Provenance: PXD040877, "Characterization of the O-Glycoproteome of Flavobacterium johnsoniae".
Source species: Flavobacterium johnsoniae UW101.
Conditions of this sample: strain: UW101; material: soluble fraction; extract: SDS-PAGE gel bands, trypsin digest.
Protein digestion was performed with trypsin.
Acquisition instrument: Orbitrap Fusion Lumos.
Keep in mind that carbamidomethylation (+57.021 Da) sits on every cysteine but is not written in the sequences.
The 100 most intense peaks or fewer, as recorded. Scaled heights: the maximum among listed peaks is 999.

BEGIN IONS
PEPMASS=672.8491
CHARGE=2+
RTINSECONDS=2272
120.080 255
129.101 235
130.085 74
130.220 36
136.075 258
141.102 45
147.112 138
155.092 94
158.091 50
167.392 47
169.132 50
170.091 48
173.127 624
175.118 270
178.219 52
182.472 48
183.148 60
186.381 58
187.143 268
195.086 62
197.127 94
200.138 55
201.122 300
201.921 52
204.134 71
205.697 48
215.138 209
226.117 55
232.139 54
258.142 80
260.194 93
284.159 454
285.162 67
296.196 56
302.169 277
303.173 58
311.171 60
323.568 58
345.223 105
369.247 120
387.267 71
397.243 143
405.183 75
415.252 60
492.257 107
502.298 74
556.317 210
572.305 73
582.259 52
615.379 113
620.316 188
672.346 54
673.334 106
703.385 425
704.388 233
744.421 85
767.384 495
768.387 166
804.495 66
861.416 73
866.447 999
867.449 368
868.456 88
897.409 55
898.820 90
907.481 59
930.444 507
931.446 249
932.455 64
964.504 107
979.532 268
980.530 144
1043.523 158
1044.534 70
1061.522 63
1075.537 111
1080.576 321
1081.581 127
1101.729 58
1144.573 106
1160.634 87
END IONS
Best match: SLTLYFQM[Oxidation]IGR
Estimated confidence: 99%
Could also be: none found
PTMs: oxidation on M8
Formula: C61H97N15O17S
Mass error: -5.3 ppm
Bonds covered: 9 of 10
Stretches of unproven order: S1-L2
Peak annotations: 175.118 y1 | 232.139 y2 | 345.223 y3 | 492.257 y4 | 620.316 y5 | 767.384 y6 | 930.444 y7 | 1043.523 y8 | 1144.573 y9 | 201.122 b2 | 302.169 b3 | 415.252 b4 | 158.091 y1-NH3 | 556.317 y5-CH4SO | 703.385 y6-CH4SO | 866.447 y7-CH4SO | 979.532 y8-CH4SO | 1080.576 y9-CH4SO | 284.159 b3-H2O | 397.243 b4-H2O | 173.127 a2 | 187.143 LT-CO internal | 197.127 LT-H2O internal | 215.138 LT internal | 120.080 imm F | 136.075 imm Y | 285.162 b3-H2O 13C | 303.173 b3 13C | 704.388 y6-CH4SO 13C | 768.387 y6 13C | 867.449 y7-CH4SO 13C | 868.456 y7-CH4SO 13C2 | 931.446 y7 13C | 932.455 y7 13C2 | 980.530 y8-CH4SO 13C | 1044.534 y8 13C | 1081.581 y9-CH4SO 13C